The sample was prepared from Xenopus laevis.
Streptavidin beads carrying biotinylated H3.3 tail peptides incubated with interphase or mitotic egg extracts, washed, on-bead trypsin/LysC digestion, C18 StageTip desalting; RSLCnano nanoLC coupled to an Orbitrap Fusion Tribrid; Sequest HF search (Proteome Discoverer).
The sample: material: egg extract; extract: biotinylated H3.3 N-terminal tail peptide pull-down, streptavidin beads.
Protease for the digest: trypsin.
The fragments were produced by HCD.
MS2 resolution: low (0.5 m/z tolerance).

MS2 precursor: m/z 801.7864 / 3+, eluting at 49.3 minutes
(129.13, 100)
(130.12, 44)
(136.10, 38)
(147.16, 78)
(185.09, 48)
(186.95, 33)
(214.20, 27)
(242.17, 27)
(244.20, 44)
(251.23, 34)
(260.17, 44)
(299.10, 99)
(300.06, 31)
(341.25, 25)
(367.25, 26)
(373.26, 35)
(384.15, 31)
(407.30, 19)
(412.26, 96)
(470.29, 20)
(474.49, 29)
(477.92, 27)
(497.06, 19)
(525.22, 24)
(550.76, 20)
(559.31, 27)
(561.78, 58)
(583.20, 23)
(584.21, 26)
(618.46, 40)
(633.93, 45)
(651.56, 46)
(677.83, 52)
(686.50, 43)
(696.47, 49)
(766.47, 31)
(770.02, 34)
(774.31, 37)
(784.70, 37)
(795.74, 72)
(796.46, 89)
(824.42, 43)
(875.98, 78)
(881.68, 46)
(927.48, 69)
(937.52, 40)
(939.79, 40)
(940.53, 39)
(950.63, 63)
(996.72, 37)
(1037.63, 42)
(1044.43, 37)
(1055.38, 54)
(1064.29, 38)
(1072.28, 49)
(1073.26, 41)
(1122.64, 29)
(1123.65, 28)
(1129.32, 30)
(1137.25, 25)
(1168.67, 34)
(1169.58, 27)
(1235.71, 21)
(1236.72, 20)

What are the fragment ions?
129.13 y1-H2O, 147.16 y1, 185.09 b2, 242.17 y2-H2O, 260.17 y2, 299.10 b3, 373.26 y3, 407.30 y7++, 412.26 b4, 525.22 b5, 561.78 b10++, 618.46 b11++, 677.83 b18+++, 770.02 y13++, 824.42 b15++, 875.98 y15++, 927.48 y8, 939.79 y16++, 950.63 b17++, 996.72 y17++, 1055.38 y9, 1122.64 b10, 1129.32 b20++, 1168.67 y10, 1169.58 y10 isotope, 1235.71 b11, 1236.72 b11 isotope

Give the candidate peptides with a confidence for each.
IANLLKPDKEIIQNGDHMIIK
ID confidence: 0.99
Lower-ranked matches: n/a

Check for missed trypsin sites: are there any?
1 (after K9).